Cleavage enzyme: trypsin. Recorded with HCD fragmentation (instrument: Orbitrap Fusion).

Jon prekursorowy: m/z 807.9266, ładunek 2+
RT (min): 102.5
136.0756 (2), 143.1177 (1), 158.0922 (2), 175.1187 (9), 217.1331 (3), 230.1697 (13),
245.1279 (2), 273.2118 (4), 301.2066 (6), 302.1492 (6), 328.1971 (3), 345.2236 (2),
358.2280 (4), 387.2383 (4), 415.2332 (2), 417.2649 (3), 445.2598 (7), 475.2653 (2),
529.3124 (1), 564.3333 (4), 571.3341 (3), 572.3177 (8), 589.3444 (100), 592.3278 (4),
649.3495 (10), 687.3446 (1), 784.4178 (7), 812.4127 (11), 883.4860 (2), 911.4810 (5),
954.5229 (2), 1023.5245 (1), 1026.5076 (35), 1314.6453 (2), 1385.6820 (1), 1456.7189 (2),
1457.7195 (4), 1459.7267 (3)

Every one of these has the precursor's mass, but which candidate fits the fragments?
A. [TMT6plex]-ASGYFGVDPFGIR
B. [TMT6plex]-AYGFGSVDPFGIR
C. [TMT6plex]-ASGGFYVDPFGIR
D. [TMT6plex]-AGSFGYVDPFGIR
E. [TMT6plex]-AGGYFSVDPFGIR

D, [TMT6plex]-AGSFGYVDPFGIR.

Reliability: 0.99
Assignments:
136.0756 → imm(Y)
158.0922 → y1-NH3
175.1187 → y1
217.1331 → PF-CO internal
230.1697 → cleaved tag
245.1279 → PF internal
273.2118 → a1
301.2066 → b1
302.1492 → PFG internal
328.1971 → y3-NH3
345.2236 → y3
358.2280 → b2
415.2332 → PFGI internal
417.2649 → a3
445.2598 → b3
475.2653 → y4-NH3
564.3333 → a4
572.3177 → y5-NH3
589.3444 → y5
592.3278 → b4
649.3495 → b5
687.3446 → y6-NH3
784.4178 → a6
812.4127 → b6
883.4860 → a7
911.4810 → b7
1023.5245 → y9
1026.5076 → b8
1314.6453 → y12